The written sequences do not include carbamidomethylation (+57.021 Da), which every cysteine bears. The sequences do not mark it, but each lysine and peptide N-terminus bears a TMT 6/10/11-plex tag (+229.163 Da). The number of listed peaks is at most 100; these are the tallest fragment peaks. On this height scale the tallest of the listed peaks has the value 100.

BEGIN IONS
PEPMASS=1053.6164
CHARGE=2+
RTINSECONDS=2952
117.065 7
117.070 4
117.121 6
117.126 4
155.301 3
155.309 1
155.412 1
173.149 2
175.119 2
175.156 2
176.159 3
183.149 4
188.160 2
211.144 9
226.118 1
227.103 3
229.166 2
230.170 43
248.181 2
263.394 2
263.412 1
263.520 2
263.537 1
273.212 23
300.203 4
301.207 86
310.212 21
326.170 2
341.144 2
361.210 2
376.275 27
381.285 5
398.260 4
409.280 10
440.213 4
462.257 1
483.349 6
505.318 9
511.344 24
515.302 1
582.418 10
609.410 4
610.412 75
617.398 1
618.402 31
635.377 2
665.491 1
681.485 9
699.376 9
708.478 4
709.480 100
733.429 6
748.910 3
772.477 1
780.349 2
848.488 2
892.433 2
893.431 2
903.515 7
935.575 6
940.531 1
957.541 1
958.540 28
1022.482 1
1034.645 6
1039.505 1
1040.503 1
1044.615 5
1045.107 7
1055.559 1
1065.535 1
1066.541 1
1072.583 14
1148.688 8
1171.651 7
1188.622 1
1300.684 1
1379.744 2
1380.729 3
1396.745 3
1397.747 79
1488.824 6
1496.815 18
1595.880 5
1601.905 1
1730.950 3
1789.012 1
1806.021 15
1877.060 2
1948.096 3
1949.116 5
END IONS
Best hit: APLVVPEVNPQDLEK (confidence 0.99)
Modifications: only the fixed ones
Formula: C90[13C]8H162N20[15N]2O28
Calculated monoisotopic mass: 2105.2138 Da
Intensity explained: 88%
Cleavages seen: 13 of 14
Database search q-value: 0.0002
Neutral mass: 2105.218 Da
Marked peaks: b5 = 709.480; b1 = 301.207; y10 = 1397.747; b4 = 610.412; whole tag = 230.170; y3 = 618.402; y6 = 958.540; y1 = 376.275; b3 = 511.344; a1 = 273.212; internal-PLV = 310.212; y11 = 1496.815; y14 = 1806.021; y7 = 1072.583; internal-PLVV = 409.280; a4 = 582.418; y10++ = 699.376; y2 = 505.318; internal-PL = 211.144; a5 = 681.485; b9 = 1148.688; y14++ = 903.515; precursor-NH3++ = 1045.107; y8 = 1171.651; b8 = 1034.645; b7 = 935.575; y4 = 733.429; a3 = 483.349; b12 = 1488.824; y12 = 1595.880; precursor-H2O++ = 1044.615; internal-PEVN = 440.213; b2 = 398.260; internal-PL-CO = 183.149; y11++ = 748.910; b14 = 1730.950; y10-NH3 = 1380.729; internal-PE = 227.103; internal-VPE = 326.170; internal-PQD = 341.144; y10-H2O = 1379.744; internal-PLVVPE = 635.377; y9 = 1300.684; y7-NH3 = 1055.559; b13 = 1601.905; y6-H2O = 940.531; internal-PQ = 226.118

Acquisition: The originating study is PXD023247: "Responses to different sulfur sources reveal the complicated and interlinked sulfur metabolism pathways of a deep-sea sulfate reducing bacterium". Taxonomy: Oceanidesulfovibrio marinus. Experimental condition: run type: fraction series; strain: CS1; material: cells. Protein cleavage by trypsin. Fragmentation was carried out by HCD, with Q Exactive Plus as the instrument.